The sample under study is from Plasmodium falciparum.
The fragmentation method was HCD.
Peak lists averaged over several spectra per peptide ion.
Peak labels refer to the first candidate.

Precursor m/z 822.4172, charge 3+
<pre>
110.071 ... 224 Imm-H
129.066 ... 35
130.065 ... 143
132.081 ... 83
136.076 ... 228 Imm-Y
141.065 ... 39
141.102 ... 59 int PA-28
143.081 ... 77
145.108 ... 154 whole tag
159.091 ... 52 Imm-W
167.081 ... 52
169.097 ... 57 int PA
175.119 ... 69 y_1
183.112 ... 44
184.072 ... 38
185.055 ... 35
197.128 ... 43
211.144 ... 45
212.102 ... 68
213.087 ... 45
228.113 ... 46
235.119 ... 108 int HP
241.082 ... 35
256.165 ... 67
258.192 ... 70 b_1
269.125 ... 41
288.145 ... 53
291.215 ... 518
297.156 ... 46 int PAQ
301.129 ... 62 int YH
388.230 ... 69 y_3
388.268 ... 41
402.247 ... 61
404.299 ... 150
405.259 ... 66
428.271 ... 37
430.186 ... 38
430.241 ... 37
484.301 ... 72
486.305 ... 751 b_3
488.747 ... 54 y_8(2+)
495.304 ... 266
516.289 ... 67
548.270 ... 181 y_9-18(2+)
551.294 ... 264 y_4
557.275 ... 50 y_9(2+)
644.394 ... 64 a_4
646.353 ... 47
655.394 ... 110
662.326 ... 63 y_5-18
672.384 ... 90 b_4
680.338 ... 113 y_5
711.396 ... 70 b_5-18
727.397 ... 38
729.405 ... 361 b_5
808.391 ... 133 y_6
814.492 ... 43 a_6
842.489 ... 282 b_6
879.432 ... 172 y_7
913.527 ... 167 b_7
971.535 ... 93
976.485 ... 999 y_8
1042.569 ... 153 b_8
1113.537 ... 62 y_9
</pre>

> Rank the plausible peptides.
[iTRAQ4plex]-LIDWGLAEFYHPAQEYNVR - 99%